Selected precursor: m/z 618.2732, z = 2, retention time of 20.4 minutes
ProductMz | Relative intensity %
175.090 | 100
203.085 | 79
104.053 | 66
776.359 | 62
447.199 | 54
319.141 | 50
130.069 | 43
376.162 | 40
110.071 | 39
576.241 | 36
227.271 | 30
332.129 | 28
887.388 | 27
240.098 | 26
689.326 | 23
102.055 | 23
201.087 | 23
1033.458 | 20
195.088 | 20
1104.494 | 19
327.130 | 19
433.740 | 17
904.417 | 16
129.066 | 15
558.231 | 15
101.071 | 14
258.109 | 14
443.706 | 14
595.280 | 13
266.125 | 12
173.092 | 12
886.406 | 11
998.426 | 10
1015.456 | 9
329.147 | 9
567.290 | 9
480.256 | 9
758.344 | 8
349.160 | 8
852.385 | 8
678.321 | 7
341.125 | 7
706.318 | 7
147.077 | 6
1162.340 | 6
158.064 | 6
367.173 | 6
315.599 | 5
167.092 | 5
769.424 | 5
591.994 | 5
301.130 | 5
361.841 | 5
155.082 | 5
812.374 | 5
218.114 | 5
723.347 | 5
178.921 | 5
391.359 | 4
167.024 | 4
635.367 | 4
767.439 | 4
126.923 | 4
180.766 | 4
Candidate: MAEQSLEAGHY
Estimated probability: 0.99
Molecular formula: C52H78N14O19S
Precursor error: +2.4 ppm
Backbone bonds with an ion: 9 of 10
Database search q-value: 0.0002
Neutral mass: 1234.532 Da
Stretches of unproven order: H10-Y11
Peaks accounted for: imm. Q at 101.071, imm. E at 102.055, imm. M at 104.053, imm. H at 110.071, internal-AG at 129.066, internal-GH-28 at 167.092, internal-AE-28 at 173.092, a2 at 175.090, internal-GH at 195.088, internal-AE at 201.087, b2 at 203.085, internal-EQ-18 at 240.098, internal-EQ at 258.109, internal-AGH at 266.125, y2-18 at 301.130, y2 at 319.141, internal-AEQ at 329.147, b3 at 332.129, y3 at 376.162, y8-18(2+) at 443.706, y4 at 447.199, y5-18 at 558.231, y5 at 576.241, y6 at 689.326, y7-18 at 758.344, y7 at 776.359, y8-18 at 886.406, y8-17 at 887.388, y8 at 904.417, y9-18 at 1015.456, y9 at 1033.458, y10 at 1104.494

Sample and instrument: The proteins underwent trypsin digestion. Fragmentation: HCD.